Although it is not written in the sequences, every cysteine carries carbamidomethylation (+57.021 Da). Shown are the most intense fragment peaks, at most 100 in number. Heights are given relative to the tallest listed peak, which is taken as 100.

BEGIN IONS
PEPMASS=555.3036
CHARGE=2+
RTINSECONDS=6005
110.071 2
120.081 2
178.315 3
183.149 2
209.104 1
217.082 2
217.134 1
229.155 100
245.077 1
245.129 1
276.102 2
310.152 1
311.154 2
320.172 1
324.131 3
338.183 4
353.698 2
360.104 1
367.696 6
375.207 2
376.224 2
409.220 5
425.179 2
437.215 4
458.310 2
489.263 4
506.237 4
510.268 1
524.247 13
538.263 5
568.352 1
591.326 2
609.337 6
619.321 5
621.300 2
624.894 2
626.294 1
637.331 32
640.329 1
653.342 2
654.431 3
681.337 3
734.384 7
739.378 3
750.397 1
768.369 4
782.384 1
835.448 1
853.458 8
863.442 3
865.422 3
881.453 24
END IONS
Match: VTHADLPFPL, 99%
Chemical formula: C53H80N12O14; Calculated monoisotopic mass: 1108.5917 Da; Precursor error: +0.9 ppm; Intensity explained: 81%; Bond coverage: 6 of 9; Specificity: one end was not made by the enzyme; Residues whose order the peaks leave open: V1-H3, P9-L10
Assigned peaks: 110.071 [imm. H], 120.081 [imm. F], 209.104 [internal HA], 217.134 [internal PF-CO], 229.155 [y_2], 245.129 [internal PF], 310.152 [internal THA], 320.172 [b_3-H2O], 324.131 [internal HAD], 338.183 [b_3], 367.696 [b_7²⁺], 376.224 [y_3], 409.220 [b_4], 425.179 [internal THAD], 437.215 [internal HADL], 506.237 [b_5-H2O], 524.247 [b_5], 609.337 [a_6], 619.321 [b_6-H2O], 637.331 [b_6], 734.384 [b_7], 853.458 [a_8], 863.442 [b_8-H2O], 881.453 [b_8]

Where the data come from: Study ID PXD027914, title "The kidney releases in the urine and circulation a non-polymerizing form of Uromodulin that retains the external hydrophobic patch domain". The sample originates from Homo sapiens. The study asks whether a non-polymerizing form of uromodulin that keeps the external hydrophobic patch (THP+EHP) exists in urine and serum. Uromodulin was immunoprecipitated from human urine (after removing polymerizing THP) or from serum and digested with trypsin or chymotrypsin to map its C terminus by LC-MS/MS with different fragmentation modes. Sample conditions: method: Orbitrap Fusion Lumos, chymotrypsin digest, EThcD. Proteins were cut into peptides with chymotrypsin. Fragmentation was carried out by HCD.